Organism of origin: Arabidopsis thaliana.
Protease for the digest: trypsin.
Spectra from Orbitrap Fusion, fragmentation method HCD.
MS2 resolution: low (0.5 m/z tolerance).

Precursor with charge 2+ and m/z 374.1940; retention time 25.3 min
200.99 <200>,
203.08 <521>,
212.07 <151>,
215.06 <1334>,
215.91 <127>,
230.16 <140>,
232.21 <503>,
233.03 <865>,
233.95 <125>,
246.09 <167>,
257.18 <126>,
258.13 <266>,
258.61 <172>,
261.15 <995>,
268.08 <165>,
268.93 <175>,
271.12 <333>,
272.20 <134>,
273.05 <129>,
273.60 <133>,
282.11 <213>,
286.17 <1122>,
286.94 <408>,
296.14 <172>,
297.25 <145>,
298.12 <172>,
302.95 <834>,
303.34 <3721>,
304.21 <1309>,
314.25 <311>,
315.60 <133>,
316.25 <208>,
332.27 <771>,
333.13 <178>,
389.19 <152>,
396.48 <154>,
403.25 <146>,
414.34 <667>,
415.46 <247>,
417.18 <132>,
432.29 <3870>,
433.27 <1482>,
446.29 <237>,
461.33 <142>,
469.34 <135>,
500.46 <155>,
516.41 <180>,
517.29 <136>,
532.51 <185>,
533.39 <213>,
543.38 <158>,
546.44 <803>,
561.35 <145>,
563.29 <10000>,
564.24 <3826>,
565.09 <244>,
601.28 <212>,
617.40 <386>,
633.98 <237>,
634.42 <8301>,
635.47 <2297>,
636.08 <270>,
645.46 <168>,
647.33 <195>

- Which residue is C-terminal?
  R (arginine).

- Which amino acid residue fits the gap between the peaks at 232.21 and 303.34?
  That is a gap of 71.13, so it matches alanine (A) (residue mass 71.04).

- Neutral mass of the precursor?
  746.373 Da. Working: subtract the proton mass 1.00728 from the m/z, then multiply by 2.

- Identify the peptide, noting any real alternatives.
  LAMEAGR (0.99)

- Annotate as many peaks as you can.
  563.29	y5
634.42	y6
432.29	y4
564.24	y5 13C
303.34	y3
635.47	y6 13C
433.27	y4 13C
286.17	y3-17
414.34	y4-18
232.21	y2
617.40	y6-17
415.46	y4-18 13C
316.25	b3